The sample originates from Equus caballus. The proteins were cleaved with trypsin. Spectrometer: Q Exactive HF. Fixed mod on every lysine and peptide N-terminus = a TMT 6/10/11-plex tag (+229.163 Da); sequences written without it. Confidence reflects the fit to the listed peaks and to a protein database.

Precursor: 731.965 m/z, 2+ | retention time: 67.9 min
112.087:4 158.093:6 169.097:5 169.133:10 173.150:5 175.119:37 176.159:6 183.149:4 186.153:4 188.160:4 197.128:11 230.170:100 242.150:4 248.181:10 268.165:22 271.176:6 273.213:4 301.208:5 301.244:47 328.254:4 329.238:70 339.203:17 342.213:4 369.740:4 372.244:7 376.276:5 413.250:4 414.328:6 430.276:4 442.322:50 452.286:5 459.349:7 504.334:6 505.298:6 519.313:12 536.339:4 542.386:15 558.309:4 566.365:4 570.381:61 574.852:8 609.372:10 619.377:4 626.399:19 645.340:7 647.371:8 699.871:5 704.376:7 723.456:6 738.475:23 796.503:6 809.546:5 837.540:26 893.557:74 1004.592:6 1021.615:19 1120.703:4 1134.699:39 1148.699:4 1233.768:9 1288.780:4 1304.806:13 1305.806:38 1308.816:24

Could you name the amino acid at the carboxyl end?
Arginine (R).

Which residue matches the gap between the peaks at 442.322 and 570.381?
The peaks are 128.059 apart, matching glutamine (Q) with residue mass 128.059.

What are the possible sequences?
VLQPAVPVAALR (high, 99%)

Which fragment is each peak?
175.119 y1 +R, 430.276 y4 +AAL, 626.399 y6 +PV, 796.503 y8 +AV, 893.557 y9 +P, 1021.615 y10 +Q, 1134.699 y11 +L, 329.238 b1 +V, 442.322 b2 +L, 570.381 b3 +Q, 738.475 b5 +PA, 837.540 b6 +V, 158.093 y1-NH3, 271.176 y2-NH3, 342.213 y3-NH3, 413.250 y4-NH3, 609.372 y6-NH3, 1004.592 y10-NH3, 301.244 a1, 414.328 a2, 542.386 a3, 809.546 a6, 723.456 p-NH3++, 169.097 PA internal, 169.133 VP-CO internal, 197.128 VP internal, 242.150 LQ internal, 268.165 PAV internal, 339.203 LQP internal, 452.286 PVAAL internal, 112.087 imm. R-NH3, 230.170 cleaved tag

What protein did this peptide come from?
F-box/LRR-repeat protein 8 (FBXL8, A0A3Q2HZ50), residues 236 to 247.

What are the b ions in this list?
b1, b2, b3, b5 and b6.